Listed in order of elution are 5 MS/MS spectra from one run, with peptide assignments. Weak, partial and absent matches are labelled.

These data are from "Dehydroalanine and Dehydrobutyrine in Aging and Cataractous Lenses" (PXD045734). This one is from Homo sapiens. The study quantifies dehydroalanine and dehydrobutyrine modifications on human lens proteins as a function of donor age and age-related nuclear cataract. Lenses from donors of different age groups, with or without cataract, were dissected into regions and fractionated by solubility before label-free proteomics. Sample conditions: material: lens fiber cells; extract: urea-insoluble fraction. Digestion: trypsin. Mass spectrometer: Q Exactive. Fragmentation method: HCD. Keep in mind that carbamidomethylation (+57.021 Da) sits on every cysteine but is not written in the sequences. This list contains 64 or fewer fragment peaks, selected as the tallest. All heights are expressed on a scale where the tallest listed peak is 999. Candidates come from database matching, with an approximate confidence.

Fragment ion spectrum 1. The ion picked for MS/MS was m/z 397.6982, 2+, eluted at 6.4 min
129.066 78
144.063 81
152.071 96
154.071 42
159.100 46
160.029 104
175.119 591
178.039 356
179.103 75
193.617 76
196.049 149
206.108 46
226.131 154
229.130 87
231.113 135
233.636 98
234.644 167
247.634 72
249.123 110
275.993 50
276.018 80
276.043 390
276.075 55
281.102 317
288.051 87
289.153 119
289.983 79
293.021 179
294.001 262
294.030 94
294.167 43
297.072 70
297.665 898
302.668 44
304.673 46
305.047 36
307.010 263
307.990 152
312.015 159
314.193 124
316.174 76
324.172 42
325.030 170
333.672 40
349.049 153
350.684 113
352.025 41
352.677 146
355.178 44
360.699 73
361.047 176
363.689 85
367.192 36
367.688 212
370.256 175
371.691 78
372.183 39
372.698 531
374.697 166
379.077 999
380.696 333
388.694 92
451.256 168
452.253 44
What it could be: unidentified

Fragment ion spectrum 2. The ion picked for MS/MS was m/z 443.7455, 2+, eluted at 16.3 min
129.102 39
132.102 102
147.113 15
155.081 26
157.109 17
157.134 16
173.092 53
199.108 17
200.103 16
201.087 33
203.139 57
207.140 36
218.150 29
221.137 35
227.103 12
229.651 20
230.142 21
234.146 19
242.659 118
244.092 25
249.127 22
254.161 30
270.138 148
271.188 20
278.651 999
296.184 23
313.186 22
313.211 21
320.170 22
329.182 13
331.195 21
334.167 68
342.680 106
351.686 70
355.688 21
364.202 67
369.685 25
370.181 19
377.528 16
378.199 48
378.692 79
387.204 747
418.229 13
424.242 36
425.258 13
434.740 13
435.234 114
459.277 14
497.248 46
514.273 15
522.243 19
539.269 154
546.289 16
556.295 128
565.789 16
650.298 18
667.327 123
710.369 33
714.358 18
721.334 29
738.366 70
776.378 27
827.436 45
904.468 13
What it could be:
  RRQDQAI: 0.60
Peak annotations:
132.10  y1
200.10  internal QA
203.14  y2
244.09  internal QD
270.14  b4-NH3++
278.65  b4++
296.18  b2-NH3
313.19  y3-H2O
313.21  b2
331.20  y3
334.17  b5-NH3++
342.68  b5++
369.69  b6-NH3++
378.20  b6++
424.24  b3-NH3
434.74  prec-H2O++
435.23  prec-NH3++
539.27  b4-NH3
556.30  b4
667.33  b5-NH3
738.37  b6-NH3
Likely interfering peptide: AEPEKTEGAAEAK/3 at m/z 444.22, with y1 147.11, b2 201.09, y2 218.15, y4 418.23, y6 546.29, y8 776.38, y9 904.47

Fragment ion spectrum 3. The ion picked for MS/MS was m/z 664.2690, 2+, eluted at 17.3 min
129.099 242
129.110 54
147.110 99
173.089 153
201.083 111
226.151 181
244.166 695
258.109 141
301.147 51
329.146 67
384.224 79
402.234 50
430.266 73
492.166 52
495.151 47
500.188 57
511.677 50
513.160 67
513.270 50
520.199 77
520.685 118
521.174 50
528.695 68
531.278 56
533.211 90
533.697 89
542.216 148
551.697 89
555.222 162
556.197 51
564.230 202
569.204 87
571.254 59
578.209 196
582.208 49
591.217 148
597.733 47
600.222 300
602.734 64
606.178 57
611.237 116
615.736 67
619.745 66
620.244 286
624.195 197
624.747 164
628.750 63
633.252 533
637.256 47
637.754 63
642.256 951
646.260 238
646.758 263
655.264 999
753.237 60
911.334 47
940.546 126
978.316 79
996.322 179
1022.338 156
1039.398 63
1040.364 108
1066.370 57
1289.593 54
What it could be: unassigned

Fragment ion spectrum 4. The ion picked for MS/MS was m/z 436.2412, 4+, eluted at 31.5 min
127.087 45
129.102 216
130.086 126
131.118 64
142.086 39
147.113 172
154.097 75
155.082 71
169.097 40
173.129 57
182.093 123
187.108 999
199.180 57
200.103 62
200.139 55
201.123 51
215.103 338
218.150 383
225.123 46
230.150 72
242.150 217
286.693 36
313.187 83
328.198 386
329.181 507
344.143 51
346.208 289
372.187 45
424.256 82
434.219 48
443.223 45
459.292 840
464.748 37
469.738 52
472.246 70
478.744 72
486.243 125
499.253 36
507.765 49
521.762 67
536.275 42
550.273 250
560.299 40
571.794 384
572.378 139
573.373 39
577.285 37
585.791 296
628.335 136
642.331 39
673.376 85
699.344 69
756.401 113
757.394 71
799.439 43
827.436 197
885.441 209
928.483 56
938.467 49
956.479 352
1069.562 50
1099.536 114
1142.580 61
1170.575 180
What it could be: unidentified

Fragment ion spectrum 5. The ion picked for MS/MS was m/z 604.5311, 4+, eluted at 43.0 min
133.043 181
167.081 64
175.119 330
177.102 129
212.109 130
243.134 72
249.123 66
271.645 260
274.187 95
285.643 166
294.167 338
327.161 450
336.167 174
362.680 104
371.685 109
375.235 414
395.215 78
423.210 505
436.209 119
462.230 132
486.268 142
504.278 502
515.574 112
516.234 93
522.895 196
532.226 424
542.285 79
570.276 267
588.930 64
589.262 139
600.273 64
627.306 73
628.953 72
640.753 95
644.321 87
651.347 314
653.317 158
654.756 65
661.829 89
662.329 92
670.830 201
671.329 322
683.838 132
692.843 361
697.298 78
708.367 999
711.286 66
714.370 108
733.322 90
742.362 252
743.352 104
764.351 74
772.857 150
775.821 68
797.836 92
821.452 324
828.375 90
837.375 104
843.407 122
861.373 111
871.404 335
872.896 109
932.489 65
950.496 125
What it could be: no confident match